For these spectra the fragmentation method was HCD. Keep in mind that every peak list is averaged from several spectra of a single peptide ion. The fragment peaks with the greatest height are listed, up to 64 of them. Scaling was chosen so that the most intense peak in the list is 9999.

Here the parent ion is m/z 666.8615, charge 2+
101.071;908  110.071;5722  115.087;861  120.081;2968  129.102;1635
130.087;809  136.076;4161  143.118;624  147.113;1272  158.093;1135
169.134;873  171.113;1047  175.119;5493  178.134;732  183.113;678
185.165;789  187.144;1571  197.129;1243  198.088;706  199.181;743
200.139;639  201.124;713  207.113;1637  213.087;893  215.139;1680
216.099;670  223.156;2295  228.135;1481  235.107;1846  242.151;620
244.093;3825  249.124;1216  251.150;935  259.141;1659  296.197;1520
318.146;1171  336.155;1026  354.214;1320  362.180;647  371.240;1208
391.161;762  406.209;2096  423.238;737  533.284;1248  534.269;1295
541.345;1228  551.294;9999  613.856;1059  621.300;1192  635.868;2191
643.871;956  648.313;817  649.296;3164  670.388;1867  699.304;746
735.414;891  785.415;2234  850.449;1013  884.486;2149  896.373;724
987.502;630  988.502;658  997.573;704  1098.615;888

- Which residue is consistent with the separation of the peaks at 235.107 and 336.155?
  With a residue mass of 101.048, threonine (T) matches the gap of 101.048.

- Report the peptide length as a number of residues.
  The peptide is 12 residues long.

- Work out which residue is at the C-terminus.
  R = arginine.

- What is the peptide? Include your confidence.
  YATLVDEGIPVR
Estimated probability: 99%

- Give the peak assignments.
  y(1) (175.119); y(3) (371.240); y(5) (541.345); y(6) (670.388); y(7) (785.415); y(8) (884.486); y(9) (997.573); y(10) (1098.615); b(2) (235.107); b(3) (336.155); y(1)-NH3 (158.093); y(3)-NH3 (354.214); b(3)-H2O (318.146); a(2) (207.113); Y immonium (136.076)